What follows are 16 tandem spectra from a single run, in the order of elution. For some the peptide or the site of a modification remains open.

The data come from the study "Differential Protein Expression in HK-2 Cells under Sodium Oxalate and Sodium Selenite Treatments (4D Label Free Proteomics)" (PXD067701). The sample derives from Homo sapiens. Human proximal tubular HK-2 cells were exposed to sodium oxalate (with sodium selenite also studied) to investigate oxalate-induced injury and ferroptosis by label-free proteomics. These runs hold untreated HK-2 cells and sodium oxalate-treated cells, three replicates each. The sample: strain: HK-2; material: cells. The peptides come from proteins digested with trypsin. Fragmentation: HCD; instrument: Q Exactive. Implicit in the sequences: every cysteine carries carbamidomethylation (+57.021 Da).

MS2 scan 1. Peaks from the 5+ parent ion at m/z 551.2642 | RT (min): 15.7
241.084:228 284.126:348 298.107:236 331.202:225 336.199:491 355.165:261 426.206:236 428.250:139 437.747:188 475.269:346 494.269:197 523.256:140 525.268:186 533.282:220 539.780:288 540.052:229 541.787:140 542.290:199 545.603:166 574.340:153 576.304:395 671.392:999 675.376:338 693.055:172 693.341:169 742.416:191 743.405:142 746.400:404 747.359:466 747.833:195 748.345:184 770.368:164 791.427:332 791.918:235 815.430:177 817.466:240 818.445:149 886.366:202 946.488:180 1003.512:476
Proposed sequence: EGEEACGEAHTPPAVHSNHAPVTQAR [60%]
Annotated peaks: 475.269 -> y4, 574.340 -> y5, 671.392 -> y6, 336.199 -> y6++, 791.427 -> y15++, 298.107 -> b3-H2O

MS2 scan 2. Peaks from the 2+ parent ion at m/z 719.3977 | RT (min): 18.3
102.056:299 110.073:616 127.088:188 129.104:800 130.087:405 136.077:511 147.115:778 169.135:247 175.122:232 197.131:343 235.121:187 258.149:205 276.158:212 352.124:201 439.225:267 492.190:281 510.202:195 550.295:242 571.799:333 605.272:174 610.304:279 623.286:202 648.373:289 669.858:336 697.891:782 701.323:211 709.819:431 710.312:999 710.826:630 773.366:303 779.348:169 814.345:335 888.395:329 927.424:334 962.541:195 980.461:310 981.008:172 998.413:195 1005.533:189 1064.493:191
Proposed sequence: VPVHDVTDASK(+43.01)VK [35%]
Annotated peaks: 147.115 -> y1, 1005.533 -> y9, 571.799 -> y10++, 669.858 -> y12++, 197.131 -> b2, 129.104 -> y1-H2O, 130.087 -> y1-NH3, 169.135 -> a2, 110.073 -> H immonium

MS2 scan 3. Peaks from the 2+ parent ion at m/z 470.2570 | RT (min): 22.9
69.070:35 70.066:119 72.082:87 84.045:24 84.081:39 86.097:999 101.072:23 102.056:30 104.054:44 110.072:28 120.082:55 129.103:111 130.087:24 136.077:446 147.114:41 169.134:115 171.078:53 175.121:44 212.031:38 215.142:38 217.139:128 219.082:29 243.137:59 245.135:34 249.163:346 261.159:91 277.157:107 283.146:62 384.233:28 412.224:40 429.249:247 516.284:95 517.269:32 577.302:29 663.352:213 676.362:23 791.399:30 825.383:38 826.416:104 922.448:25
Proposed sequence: IYFSPANK [99%]
Modified residues: none
Precursor error: +14.1 ppm
Bonds covered: 6 of 7
Species: Homo sapiens
Order taken from the database: P5-A6
Annotated peaks: 147.114 -> y1, 261.159 -> y2, 429.249 -> y4, 516.284 -> y5, 663.352 -> y6, 826.416 -> y7, 277.157 -> b2, 129.103 -> y1-H2O, 130.087 -> y1-NH3, 412.224 -> y4-NH3, 249.163 -> a2, 70.066 -> P immonium, 84.081 -> K-NH3 immonium, 86.097 -> L/I immonium, 120.082 -> F immonium, 136.077 -> Y immonium

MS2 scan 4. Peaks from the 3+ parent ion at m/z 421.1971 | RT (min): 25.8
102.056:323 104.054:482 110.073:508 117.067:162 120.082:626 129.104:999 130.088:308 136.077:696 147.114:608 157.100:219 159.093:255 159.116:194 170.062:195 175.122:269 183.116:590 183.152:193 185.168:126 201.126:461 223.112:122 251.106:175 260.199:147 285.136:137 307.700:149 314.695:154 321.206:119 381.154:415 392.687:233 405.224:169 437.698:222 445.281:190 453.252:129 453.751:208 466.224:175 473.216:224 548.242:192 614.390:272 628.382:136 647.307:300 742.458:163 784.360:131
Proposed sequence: SGWFHVEEDR [85%]
Modified residues: none
Precursor error: +13.5 ppm
Bonds covered: 5 of 9
Species: Homo sapiens
Order taken from the database: S1-W3, E7-D9
Annotated peaks: 175.122 -> y1, 548.242 -> y4, 647.307 -> y5, 784.360 -> y6, 392.687 -> y6++, 466.224 -> y7++, 117.067 -> a2, 102.056 -> E immonium, 110.073 -> H immonium, 120.082 -> F immonium, 159.093 -> W immonium

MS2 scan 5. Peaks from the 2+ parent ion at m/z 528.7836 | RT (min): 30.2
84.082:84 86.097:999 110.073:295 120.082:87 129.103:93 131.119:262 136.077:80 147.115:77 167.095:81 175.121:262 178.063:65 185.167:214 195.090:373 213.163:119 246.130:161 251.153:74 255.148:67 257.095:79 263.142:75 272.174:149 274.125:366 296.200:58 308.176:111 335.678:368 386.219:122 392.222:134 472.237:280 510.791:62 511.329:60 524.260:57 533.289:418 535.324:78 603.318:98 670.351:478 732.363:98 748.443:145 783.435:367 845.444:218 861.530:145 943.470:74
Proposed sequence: LCLHFNPR [99%]
Modified residues: only the fixed ones
Precursor error: +18.1 ppm
Bonds covered: 7 of 7
Species: Homo sapiens
Order taken from the database: none
Annotated peaks: 175.121 -> y1, 272.174 -> y2, 386.219 -> y3, 533.289 -> y4, 670.351 -> y5, 335.678 -> y5++, 783.435 -> y6, 392.222 -> y6++, 943.470 -> y7, 472.237 -> y7++, 274.125 -> b2, 255.148 -> y2-NH3, 246.130 -> a2, 251.153 -> internal LH, 86.097 -> L/I immonium, 110.073 -> H immonium, 120.082 -> F immonium

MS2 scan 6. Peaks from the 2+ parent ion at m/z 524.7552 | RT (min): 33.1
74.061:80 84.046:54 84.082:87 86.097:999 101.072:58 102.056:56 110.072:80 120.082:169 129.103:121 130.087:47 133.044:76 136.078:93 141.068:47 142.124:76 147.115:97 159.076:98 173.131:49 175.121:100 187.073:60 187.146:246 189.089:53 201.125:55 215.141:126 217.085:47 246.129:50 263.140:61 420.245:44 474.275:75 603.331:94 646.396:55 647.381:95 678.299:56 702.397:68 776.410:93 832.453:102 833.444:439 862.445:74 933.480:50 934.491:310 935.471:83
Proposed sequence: GECVEWLR [85%]
Modified residues: only the fixed ones
Precursor error: +14.4 ppm
Bonds covered: 4 of 7
Species: Homo sapiens
Order taken from the database: G1-E2, E5-L7
Annotated peaks: 175.121 -> y1, 603.331 -> y4, 702.397 -> y5, 187.073 -> b2, 159.076 -> a2, 84.046 -> E-H2O immonium, 86.097 -> L/I immonium, 102.056 -> E immonium, 133.044 -> C(cam) immonium

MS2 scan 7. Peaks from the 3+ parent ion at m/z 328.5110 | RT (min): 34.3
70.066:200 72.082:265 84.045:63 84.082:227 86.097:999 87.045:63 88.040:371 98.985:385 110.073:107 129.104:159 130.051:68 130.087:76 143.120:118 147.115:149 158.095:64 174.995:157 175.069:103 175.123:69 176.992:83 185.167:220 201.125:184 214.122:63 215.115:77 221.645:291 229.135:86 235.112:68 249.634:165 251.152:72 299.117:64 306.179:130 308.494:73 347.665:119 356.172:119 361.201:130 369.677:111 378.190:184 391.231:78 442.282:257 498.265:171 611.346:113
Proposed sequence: DSGLLHWR [95%]
Modified residues: none
Precursor error: +12.9 ppm
Bonds covered: 5 of 7
Species: Homo sapiens
Order taken from the database: D1-S2, G3-L4
Annotated peaks: 175.123 -> y1, 361.201 -> y2, 498.265 -> y3, 249.634 -> y3++, 611.346 -> y4, 306.179 -> y4++, 391.231 -> y6++, 158.095 -> y1-NH3, 88.040 -> a1, 86.097 -> L/I immonium, 110.073 -> H immonium

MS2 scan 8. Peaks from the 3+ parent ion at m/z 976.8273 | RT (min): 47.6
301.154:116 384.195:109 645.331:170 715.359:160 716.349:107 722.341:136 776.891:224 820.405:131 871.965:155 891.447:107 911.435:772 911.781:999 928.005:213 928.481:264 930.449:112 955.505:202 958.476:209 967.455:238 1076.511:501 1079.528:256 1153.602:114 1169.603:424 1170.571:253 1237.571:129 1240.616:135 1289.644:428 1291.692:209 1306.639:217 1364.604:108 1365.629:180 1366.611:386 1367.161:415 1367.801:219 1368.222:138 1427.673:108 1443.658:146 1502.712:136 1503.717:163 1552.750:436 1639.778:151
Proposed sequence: PVPSYIQRPDYADHPLGMSESEQALK [60%]
Annotated peaks: 891.447 -> y8, 1289.644 -> y12, 645.331 -> y12++, 911.435 -> y24+++, 1153.602 -> b10, 1502.712 -> b13, 1639.778 -> b14, 820.405 -> b14++, 1503.717 -> b13 iso1

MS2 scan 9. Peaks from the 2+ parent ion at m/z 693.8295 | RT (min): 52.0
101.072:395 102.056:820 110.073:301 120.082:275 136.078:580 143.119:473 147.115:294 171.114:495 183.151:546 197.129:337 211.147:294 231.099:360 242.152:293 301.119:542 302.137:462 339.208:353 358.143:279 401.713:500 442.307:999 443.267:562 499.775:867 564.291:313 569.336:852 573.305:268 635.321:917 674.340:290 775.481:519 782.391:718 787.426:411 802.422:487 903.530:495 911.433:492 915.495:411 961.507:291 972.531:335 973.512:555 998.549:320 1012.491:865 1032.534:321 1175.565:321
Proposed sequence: NPYTEFPEFSR [75%]
Annotated peaks: 635.321 -> y5, 782.391 -> y6, 911.433 -> y7, 1012.491 -> y8, 358.143 -> b3-NH3, 102.056 -> E immonium, 120.082 -> F immonium, 136.078 -> Y immonium

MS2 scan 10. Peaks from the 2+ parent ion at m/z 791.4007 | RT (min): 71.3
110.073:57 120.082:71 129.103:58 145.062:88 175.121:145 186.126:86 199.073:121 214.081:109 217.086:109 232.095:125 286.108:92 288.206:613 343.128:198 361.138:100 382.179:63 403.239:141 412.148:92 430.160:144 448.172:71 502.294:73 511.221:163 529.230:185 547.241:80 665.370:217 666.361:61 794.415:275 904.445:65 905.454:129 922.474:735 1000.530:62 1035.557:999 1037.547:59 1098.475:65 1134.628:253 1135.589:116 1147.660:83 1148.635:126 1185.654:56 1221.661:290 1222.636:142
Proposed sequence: SGSESVIQEYVDLR [99%]
Modified residues: none
Precursor error: +11.8 ppm
Bonds covered: 10 of 13
Species: Homo sapiens
Order taken from the database: S1-G2, Y10-D12
Annotated peaks: 175.121 -> y1, 288.206 -> y2, 665.370 -> y5, 794.415 -> y6, 922.474 -> y7, 1035.557 -> y8, 1134.628 -> y9, 1221.661 -> y10, 145.062 -> b2, 232.095 -> b3, 361.138 -> b4, 448.172 -> b5, 547.241 -> b6, 905.454 -> y7-NH3, 214.081 -> b3-H2O, 343.128 -> b4-H2O, 430.160 -> b5-H2O, 529.230 -> b6-H2O, 199.073 -> internal SE-H2O, 217.086 -> internal SE

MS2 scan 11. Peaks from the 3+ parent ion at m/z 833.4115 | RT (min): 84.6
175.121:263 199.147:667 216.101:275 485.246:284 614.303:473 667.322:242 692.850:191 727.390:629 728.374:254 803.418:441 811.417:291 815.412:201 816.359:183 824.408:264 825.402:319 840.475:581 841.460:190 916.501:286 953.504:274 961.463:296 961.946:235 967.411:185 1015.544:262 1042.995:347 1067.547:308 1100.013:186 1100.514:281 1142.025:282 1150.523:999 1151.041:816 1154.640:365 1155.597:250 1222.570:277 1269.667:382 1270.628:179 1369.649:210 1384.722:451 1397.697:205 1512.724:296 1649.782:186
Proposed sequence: VVTNYNSAHDQN(+0.98)SNLLIEYFR [85%] or VVTNYNSAHDQNSN(+0.98)LLIEYFR [10%]
Modified residues: deamidation on N12
Precursor error: +10.1 ppm
Bonds covered: 14 of 20
Species: Homo sapiens
Order taken from the database: N6-A8, S13-L15, Y19-F20
Annotated peaks (first sequence): 175.121 -> y1, 485.246 -> y3, 614.303 -> y4, 727.390 -> y5, 840.475 -> y6, 1154.640 -> y9, 1269.667 -> y10, 1397.697 -> y11, 1512.724 -> y12, 1649.782 -> y13, 825.402 -> y13++, 961.463 -> y16++, 1042.995 -> y17++, 1100.013 -> y18++, 1150.523 -> y19++, 199.147 -> b2, 1142.025 -> y19-NH3++, 216.101 -> internal TN, 1100.514 -> y18++ iso1

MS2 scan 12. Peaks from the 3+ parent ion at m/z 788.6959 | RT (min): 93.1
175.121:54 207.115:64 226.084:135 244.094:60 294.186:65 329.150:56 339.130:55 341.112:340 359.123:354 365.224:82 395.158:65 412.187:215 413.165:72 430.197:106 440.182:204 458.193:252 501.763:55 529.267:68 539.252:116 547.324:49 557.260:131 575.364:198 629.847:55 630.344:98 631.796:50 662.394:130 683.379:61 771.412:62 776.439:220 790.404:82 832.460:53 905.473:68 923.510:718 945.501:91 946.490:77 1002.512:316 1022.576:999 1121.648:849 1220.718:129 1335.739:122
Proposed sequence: ICEGGWQDETWPDGWTAVTR [30%]
Annotated peaks: 175.121 -> y1, 547.324 -> y5, 1002.512 -> y9, 501.763 -> y9++

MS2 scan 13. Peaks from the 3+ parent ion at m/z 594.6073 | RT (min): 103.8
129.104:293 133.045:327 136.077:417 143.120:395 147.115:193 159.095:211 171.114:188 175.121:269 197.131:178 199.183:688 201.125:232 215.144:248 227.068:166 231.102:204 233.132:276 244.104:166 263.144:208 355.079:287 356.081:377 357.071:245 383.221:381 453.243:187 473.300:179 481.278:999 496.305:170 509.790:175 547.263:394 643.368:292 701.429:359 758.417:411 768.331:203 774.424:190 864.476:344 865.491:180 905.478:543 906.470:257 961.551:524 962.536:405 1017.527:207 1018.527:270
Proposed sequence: EDCTEELFDFLHAR [90%]
Modified residues: only the fixed ones
Precursor error: +15.4 ppm
Bonds covered: 7 of 13
Species: Homo sapiens
Order taken from the database: E1-E6, H12-A13
Annotated peaks: 175.121 -> y1, 383.221 -> y3, 496.305 -> y4, 643.368 -> y5, 758.417 -> y6, 905.478 -> y7, 453.243 -> y7++, 509.790 -> y8++, 227.068 -> b2-H2O, 133.045 -> C(cam) immonium

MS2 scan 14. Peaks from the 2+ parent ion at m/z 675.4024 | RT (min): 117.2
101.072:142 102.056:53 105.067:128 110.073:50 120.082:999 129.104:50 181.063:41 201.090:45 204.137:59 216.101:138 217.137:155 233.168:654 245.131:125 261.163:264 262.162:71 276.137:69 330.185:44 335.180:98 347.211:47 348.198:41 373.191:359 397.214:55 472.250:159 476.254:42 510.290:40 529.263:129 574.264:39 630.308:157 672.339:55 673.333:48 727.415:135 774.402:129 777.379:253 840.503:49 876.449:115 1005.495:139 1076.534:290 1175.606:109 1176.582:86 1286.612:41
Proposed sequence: LPDALLPNLLDR [50%]
Annotated peaks: 727.415 -> y6, 840.503 -> y7, 397.214 -> b4, 510.290 -> b5

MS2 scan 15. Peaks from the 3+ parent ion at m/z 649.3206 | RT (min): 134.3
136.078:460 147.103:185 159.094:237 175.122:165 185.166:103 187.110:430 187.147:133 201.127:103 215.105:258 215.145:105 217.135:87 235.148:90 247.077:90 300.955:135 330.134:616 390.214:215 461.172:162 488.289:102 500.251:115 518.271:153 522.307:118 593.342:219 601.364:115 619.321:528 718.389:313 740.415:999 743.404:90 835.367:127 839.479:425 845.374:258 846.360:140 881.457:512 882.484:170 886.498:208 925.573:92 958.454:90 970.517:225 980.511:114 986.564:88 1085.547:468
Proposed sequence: EGFALMADMVYVTQSAGR [90%]
Modified residues: none
Precursor error: +16.7 ppm
Bonds covered: 8 of 17
Species: Homo sapiens
Order taken from the database: E1-L5, M6-D8, T13-Q14, S15-G17
Annotated peaks: 175.122 -> y1, 390.214 -> y4, 619.321 -> y6, 718.389 -> y7, 881.457 -> y8, 980.511 -> y9, 518.271 -> b5, 835.367 -> b8, 500.251 -> b5-H2O, 136.078 -> Y immonium

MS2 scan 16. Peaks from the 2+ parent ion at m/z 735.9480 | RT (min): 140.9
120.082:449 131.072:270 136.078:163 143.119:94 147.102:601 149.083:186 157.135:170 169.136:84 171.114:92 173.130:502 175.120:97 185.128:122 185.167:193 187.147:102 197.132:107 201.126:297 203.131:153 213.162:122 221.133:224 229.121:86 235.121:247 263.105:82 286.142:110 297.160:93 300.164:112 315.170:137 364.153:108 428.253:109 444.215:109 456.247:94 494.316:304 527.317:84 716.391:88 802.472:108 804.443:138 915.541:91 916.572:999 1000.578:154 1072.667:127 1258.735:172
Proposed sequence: VLGEGVPILASFLR [80%]
Annotated peaks: 175.120 -> y1, 916.572 -> y8, 1072.667 -> y10, 1258.735 -> y12, 213.162 -> b2, 456.247 -> b5, 185.167 -> a2, 428.253 -> a5, 286.142 -> internal EGV, 120.082 -> F immonium